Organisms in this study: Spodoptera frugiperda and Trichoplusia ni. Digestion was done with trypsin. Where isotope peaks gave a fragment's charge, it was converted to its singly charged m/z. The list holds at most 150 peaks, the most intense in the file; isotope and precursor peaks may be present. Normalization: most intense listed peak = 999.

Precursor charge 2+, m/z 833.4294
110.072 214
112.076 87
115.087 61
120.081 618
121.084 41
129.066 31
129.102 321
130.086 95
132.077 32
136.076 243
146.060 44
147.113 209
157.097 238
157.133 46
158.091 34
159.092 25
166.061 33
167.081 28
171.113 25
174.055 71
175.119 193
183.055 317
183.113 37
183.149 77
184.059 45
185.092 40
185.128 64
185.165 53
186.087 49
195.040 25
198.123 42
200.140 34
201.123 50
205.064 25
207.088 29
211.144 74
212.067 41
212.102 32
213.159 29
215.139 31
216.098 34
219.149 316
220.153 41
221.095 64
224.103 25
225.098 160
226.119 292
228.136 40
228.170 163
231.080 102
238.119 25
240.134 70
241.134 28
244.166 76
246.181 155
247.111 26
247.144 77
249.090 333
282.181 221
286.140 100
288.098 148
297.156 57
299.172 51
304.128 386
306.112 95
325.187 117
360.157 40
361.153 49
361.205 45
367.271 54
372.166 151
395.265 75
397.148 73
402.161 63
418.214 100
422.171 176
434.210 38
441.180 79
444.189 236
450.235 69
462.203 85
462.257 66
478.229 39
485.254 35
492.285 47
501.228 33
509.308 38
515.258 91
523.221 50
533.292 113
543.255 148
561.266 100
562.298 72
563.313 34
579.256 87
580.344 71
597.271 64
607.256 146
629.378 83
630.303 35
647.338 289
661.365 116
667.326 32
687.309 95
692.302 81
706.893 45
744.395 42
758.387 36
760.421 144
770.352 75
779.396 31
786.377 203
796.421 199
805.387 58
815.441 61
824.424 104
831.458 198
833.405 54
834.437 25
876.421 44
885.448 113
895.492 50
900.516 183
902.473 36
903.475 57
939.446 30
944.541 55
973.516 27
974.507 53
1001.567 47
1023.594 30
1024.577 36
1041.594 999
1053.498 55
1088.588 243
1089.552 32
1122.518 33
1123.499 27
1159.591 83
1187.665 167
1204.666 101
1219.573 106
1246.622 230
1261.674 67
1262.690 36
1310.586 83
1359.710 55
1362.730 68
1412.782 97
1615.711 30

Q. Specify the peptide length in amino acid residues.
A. Its length is 16 residues.

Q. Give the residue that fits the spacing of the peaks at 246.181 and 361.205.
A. Gap: 115.024 | Match: aspartate (D) | Residue mass: 115.027

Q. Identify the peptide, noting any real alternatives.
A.
- GVM(ox)TGYPLAINATDVK 99%

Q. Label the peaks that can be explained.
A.
- 129.10: a2
- 130.09: y1-NH3
- 136.08: imm. Y
- 147.11: y1
- 157.10: b2
- 228.17: y2-H2O
- 240.13: b3-CH4SO
- 246.18: y2
- 282.18: internal PLA
- 299.17: internal AIN
- 306.11: internal M(ox)TG
- 361.21: y3
- 395.27: internal PLAI
- 402.16: internal NATD
- 434.21: a5
- 444.19: b5-H2O
- 462.20: b5
- 462.26: y4
- 509.31: internal PLAIN
- 533.29: y5
- 561.27: b6-CH4SO
- 580.34: internal PLAINA
- 607.26: b6-H2O
- 630.30: y6-NH3
- 647.34: y6
- 760.42: y7
- 824.42: precursor-H2O++
- 831.46: y8
- 944.54: y9
- 1023.59: y10-H2O
- 1024.58: y10-NH3
- 1041.59: y10
- 1204.67: y11
- 1261.67: y12
- 1362.73: y13

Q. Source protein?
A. Multifunctional methyltransferase subunit TRM112-like protein (LOC118272842, A0A9R0D9H8, Spodoptera frugiperda), residues 16 to 31.